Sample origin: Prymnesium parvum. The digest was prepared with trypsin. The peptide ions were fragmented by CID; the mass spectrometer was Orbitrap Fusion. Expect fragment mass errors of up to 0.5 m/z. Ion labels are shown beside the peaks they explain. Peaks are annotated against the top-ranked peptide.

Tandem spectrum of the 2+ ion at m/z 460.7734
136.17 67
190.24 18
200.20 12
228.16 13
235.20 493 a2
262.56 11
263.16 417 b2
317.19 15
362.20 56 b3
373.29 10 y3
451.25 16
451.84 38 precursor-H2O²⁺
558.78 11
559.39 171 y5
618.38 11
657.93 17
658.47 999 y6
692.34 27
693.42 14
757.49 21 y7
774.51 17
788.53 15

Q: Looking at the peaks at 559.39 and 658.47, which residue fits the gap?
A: They sit 99.08 apart, and that matches valine (V) (residue mass 99.07).

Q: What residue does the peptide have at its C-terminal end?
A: Lysine, written K.

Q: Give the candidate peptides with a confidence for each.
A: YVVGELLK - secure

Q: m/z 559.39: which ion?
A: m/z 559.39 corresponds to y5, i.e. the last 5 residues (GELLK), charge 1+.